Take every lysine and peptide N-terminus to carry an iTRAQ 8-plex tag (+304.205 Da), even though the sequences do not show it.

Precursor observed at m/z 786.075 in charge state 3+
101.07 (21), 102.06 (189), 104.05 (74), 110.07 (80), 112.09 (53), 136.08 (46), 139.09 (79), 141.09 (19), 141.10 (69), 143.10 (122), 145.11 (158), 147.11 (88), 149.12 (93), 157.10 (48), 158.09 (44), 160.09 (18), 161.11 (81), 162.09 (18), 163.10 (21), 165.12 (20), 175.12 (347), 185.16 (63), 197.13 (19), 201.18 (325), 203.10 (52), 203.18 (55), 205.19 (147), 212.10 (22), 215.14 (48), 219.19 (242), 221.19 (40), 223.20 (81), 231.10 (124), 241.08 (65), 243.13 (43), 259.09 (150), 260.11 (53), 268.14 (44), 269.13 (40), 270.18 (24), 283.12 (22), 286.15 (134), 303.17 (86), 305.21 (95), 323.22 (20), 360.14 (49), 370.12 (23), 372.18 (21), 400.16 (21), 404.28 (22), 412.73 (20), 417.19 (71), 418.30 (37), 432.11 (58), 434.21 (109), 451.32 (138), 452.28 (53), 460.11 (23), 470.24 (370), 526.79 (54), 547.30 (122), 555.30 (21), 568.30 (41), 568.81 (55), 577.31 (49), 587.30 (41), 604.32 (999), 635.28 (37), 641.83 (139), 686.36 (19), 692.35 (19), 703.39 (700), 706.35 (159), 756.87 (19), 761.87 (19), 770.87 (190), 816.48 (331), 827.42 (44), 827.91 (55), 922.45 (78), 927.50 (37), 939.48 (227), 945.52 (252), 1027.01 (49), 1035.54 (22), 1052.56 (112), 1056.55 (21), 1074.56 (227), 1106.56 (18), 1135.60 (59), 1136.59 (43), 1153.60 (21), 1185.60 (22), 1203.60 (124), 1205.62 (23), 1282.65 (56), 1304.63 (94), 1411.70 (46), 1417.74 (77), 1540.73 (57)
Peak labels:
y_5 604.32
y_6 703.39
b_5^2+ 470.24
y_1 175.12
y_7 816.48
y_8 945.52
y_9 1074.56
b_5 939.48
b_10^2+ 770.87
immonium E 102.06
b_9^2+ 706.35
internal EE 259.09
b_8^2+ 641.83
y_2-NH3 286.15
internal TE 231.10
y_10 1203.60
y_4 547.30
b_6 1052.56
y_3 434.21
intact tag 305.21
y_11 1304.63
y_2 303.17
b_5-NH3 922.45
y_12 1417.74
immonium M 104.05
y_3-NH3 417.19
internal EE-H2O 241.08
b_7-H2O 1135.60
b_10 1540.73
b_8 1282.65
b_7-NH3^2+ 568.81
b_11^2+ isotope 827.91
b_6^2+ 526.79
internal MQ 260.11
immonium R-NH3 112.09
b_1 452.28
internal TE-CO 203.10
b_7^2+ 577.31
internal TEE 360.14
internal IT 215.14
internal VG 157.10
b_9 1411.70
b_11^2+ 827.42
y_1-NH3 158.09
b_7-NH3 1136.59
internal EL 243.13
b_7-H2O^2+ 568.30
y_5-NH3 587.30
y_8-H2O 927.50
internal LVG 270.18
y_10-H2O 1185.60
b_6-NH3 1035.54
y_9-H2O 1056.55
b_7 1153.60
internal EEL 372.18
immonium Q 101.07
b_4^2+ 412.73
b_10-H2O^2+ 761.87
internal IT-H2O 197.13
y_6-NH3 686.36
Putative peptide: FRSEDITEEELVGLMQR
P(correct): 0.99
Alternatives: none found
Chemical formula: C94[13C]7H166N27[15N]O34S
Monoisotopic mass: 2355.2047 Da
Intensity explained: 73%
Source protein: Carbonyl reductase 1 (A0A3Q1FFZ4)
Residues: 66-82
Taxon: Acanthochromis polyacanthus
Precursor neutral mass: 2355.203 Da
Stretches of unproven order: R2-E4

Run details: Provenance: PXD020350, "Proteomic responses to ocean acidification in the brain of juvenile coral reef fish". The sample comes from Acanthochromis polyacanthus. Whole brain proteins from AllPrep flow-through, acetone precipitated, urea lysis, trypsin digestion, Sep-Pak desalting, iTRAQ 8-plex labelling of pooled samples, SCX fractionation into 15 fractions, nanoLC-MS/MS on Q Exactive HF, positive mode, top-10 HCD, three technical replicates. Sample details: material: whole brain; time: juvenile, 5 weeks old; extract: protein, tryptic peptides, SCX fractionated; mixed channels: control and elevated CO2 (short-term, long-term, inter-generational) for sensitive and tolerant parental phenotypes. Protein cleavage by trypsin. Recorded on Q Exactive HF.